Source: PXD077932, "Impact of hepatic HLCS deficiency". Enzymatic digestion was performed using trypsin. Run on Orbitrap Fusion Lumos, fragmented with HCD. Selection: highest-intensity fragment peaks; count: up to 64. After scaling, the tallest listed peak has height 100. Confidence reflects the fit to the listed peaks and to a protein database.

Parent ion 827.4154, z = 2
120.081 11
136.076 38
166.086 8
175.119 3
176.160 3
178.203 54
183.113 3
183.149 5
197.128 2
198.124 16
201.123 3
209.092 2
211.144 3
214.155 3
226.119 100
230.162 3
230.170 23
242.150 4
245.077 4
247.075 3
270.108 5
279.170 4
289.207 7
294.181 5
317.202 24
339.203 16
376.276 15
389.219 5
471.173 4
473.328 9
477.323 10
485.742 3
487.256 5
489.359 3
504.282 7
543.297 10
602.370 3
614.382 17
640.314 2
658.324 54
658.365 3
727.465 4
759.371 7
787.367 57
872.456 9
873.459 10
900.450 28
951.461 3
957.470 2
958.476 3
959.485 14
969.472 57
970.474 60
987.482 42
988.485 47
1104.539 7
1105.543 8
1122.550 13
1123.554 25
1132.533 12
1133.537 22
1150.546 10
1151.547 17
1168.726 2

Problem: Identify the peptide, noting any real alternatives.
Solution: (tmt)-SPEDELSYPQLF [99%]

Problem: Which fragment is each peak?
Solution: 120.081 [immonium F]; 136.076 [immonium Y]; 166.086 [y1]; 230.170 [whole tag]; 279.170 [y2]; 289.207 [a1]; 317.202 [b1]; 339.203 [internal PQL]; 389.219 [y3-H2O]; 471.173 [internal PEDE]; 487.256 [y4-NH3]; 504.282 [y4]; 543.297 [b3]; 640.314 [b4-H2O]; 658.324 [b4]; 759.371 [a5]; 787.367 [b5]; 872.456 [a6]; 900.450 [b6]; 959.485 [a7]; 969.472 [b7-H2O]; 970.474 [b7-H2O 13C]; 987.482 [b7]; 988.485 [b7 13C]; 1122.550 [a8]; 1132.533 [b8-H2O]; 1150.546 [b8]

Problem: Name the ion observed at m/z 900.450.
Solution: m/z 900.450 is identified as b6, representing the first 6 residues (SPEDEL), charge 1+.

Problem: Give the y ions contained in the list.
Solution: y1, y2 and y4.

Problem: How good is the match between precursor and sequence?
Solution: The error is +1.6 ppm relative to the theoretical m/z of 827.4141.

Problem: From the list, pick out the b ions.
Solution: b1, b3, b4, b5, b6, b7 and b8.